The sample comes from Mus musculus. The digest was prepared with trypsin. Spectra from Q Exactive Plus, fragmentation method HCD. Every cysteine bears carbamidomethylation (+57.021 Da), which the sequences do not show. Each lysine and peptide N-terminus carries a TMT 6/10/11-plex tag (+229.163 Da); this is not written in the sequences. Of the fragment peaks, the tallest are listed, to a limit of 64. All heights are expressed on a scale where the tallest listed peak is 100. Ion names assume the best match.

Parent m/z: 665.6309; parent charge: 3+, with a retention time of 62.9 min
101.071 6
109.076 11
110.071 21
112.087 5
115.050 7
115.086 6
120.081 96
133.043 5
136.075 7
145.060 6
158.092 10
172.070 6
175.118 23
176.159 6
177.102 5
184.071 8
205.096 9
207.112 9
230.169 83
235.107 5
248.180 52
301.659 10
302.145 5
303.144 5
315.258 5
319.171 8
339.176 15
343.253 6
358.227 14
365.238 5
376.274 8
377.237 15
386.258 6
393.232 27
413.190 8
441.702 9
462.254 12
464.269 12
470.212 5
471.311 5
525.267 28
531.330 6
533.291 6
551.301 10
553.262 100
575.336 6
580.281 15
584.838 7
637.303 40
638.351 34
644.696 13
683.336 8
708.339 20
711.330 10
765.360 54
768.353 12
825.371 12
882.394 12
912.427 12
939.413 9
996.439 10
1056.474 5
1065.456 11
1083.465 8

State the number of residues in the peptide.
A total of 20 residues.

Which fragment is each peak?
175.12 y1 +R; 319.17 y3 +GS; 580.28 y6 +GGF; 637.30 y7 +G; 708.34 y8 +A; 765.36 y9 +G; 912.43 y10 +F; 1056.47 y12 +GS; 377.24 b1 +F; 464.27 b2 +S; 551.30 b3 +S; 711.33 b4 +C; 768.35 b5 +G; 825.37 b6 +G; 882.39 b7 +G; 939.41 b8 +G; 996.44 b9 +G; 1083.47 b10 +S; 158.09 y1-NH3; 302.15 y3-NH3; 533.29 b3-H2O; 1065.46 b10-H2O; 683.34 a4; 115.05 int(GG); 145.06 int(GS); 172.07 int(GGG); 177.10 int(FG-CO); 205.10 int(FG); 207.11 int(SF-CO); 235.11 int(SF); 112.09 immonium R-NH3; 120.08 immonium F; 133.04 immonium C(cam); 230.17 tag ion

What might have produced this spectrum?
* FSSCGGGGGSFGAGGGFGSR: 90%